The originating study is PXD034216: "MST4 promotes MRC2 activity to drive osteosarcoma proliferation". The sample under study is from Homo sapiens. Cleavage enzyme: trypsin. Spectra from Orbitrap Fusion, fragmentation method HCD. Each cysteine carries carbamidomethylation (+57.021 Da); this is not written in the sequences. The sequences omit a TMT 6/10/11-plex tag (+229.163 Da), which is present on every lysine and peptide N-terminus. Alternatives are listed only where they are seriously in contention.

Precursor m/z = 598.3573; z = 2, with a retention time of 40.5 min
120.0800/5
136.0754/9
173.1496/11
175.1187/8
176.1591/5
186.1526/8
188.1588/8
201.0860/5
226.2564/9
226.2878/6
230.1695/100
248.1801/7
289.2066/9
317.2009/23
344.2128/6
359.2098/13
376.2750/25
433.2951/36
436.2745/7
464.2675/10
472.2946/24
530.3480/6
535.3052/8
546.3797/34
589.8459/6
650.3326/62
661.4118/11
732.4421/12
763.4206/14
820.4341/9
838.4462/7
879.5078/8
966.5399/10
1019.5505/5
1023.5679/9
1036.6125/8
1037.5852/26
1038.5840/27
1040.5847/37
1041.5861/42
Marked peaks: y1 376.2750; y2 433.2951; y3 546.3797; y4 661.4118; y5 732.4421; y6 879.5078; b1 317.2009; b2 464.2675; b3 535.3052; b4 650.3326; b5 763.4206; b6 820.4341; a1 289.2066; a2 436.2745; precursor-NH3^2+ 589.8459; imm F 120.0800; intact tag 230.1695
Possible identities:
1. SFADIGK	secure, 99%
PTMs: only the fixed ones
Monoisotopic mass: 1194.7014 Da
Error: -1.1 ppm
Matched intensity: 56%
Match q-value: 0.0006
Order taken from the database: none